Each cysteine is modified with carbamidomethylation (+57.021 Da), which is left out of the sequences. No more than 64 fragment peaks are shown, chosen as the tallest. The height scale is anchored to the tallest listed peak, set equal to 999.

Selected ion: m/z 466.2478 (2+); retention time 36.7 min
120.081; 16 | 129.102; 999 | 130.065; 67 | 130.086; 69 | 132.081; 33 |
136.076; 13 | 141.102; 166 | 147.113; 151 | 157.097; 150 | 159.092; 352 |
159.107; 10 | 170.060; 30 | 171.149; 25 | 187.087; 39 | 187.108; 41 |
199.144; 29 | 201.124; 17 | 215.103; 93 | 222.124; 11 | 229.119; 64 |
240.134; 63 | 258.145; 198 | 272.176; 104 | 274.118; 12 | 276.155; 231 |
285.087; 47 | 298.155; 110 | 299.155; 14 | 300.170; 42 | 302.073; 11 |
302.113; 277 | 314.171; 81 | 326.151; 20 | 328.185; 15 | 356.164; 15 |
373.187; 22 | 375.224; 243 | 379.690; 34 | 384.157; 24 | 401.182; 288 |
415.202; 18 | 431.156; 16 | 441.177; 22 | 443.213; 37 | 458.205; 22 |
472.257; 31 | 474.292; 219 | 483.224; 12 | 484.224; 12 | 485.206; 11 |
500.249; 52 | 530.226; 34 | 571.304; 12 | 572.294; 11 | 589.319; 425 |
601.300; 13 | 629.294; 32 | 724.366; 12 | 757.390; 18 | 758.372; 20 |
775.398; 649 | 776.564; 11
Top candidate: (carb)-IWDVVEK [likely, 75%] / something unlisted [long shot, 25%]
Observed mass: 930.481 Da
Fragment ions: a1+ at 129.102; y6+ at 775.398; y5+ at 589.319; immonium W at 159.092; int(WDV) at 401.182; int(WD) at 302.113; y3+ at 375.224; y2+ at 276.155; y4+ at 474.292; y2-H2O+ at 258.145; y1+ at 147.113; b1+ at 157.097; int(DV) at 215.103; int(DVV) at 314.171; y1-NH3+ at 130.086; int(VE) at 229.119; int(WDVV) at 500.249; int(DV-CO) at 187.108; int(DVVE) at 443.213; y6-NH3++ at 379.690; int(VV) at 199.144; int(VV-CO) at 171.149; b3+ at 458.205; y6-NH3+ at 758.372; y6-H2O+ at 757.390; int(VE-CO) at 201.124; int(VVE) at 328.185; int(WD-CO) at 274.118; y5-H2O+ at 571.304; y5-NH3+ at 572.294

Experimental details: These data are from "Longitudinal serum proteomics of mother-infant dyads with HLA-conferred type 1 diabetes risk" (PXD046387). Species sampled: Homo sapiens. Sample details: material: serum; clinical group: HLA-conferred type 1 diabetes risk; time: time of delivery. The digestion used trypsin. Acquisition: HCD on Q Exactive HF.